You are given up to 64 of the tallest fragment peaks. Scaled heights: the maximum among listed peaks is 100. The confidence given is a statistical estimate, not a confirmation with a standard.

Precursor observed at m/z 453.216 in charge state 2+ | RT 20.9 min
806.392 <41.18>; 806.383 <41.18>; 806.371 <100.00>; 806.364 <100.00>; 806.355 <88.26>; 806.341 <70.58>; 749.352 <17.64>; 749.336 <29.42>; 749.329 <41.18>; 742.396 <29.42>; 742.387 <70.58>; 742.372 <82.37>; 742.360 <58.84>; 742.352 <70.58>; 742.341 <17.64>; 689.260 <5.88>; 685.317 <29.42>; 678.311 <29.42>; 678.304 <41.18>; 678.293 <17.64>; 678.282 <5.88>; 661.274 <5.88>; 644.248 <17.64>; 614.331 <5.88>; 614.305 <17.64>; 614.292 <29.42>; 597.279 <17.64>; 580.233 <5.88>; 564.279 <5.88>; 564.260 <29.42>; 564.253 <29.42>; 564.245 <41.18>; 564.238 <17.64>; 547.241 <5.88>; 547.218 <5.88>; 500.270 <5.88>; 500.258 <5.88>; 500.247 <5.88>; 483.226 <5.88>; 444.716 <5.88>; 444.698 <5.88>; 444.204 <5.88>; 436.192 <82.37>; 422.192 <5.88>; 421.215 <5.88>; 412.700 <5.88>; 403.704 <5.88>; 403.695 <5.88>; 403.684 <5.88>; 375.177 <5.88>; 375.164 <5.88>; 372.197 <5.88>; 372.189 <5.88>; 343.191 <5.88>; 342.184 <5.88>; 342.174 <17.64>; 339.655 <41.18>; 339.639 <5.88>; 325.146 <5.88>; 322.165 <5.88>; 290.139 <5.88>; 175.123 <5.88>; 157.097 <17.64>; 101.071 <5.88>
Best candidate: VGANQNM(ox)R (prob. 98%)
Modified residues: oxidation on M7; Formula: C34H60N14O13S; Share of listed intensity explained: 30%; Bonds covered: 5 of 7; Protein: Photosystem I reaction center subunit II, chloroplastic (psaD, Q39615); Protein positions: 166-173; Observed mass: 904.417 Da; Residues whose order the peaks leave open: N6-R8
Explained peaks: imm(Q) (101.07); b2 (157.10); b4-NH3 (325.15); y5^2+ (339.66); b4 (342.17); y3-CH4SO (372.20); y6^2+ (375.18); y7^2+ (403.68); precursor-CH4SO^2+ (421.22); y3 (436.19); precursor-H2O^2+ (444.20); precursor-NH3^2+ (444.70); y4-CH4SO (500.26); y4 (564.25); y5-NH3 (661.27); y5 (678.30); y7-CH4SO (742.36); y6 (749.34); y7 (806.36)

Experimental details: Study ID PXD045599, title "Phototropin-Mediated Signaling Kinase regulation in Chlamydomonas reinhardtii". The biological source of the sample is Chlamydomonas reinhardtii. Protease: trypsin. The spectra were recorded on TripleTOF 5600.